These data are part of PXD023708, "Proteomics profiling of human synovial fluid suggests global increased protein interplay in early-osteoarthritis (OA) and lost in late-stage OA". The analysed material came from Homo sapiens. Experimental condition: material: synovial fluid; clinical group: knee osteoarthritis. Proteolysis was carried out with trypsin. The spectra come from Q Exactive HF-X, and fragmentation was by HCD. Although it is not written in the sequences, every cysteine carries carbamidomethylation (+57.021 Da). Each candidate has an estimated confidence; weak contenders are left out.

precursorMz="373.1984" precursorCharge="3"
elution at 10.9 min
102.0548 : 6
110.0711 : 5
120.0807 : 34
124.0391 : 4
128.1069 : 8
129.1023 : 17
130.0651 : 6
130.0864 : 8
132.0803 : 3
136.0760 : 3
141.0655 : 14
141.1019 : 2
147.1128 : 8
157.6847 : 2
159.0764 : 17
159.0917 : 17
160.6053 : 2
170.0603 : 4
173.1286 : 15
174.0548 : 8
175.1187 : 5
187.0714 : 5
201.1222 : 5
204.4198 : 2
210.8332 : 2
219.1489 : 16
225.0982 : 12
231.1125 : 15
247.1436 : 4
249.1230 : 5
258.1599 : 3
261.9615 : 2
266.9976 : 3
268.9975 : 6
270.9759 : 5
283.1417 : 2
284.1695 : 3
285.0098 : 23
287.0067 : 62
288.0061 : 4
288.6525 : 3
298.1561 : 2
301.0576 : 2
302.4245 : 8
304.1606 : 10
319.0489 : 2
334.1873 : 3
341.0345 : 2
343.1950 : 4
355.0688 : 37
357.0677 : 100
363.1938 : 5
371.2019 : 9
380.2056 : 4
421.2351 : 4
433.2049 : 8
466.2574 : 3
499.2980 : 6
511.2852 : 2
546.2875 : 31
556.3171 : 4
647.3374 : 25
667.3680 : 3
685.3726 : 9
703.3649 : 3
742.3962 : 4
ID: GEFVWKSHK - secure
Modified residues: none
Elemental formula: C53H76N14O13
Monoisotopic mass: 1116.5716 Da
Source protein: Hemopexin (HPX, P02790)
Protein positions: 72-80
Species: Homo sapiens
Neutral mass: 1116.573 Da
Annotation:
147.1128,y1
284.1695,y2
371.2019,y3
499.2980,y4
685.3726,y5
343.1950,y5^2
466.2574,y7^2
187.0714,b2
433.2049,b4
129.1023,y1-H2O
130.0864,y1-NH3
667.3680,y5-H2O
334.1873,y5-H2O^2
159.0764,a2
102.0548,imm. E
110.0711,imm. H
120.0807,imm. F
159.0917,imm. W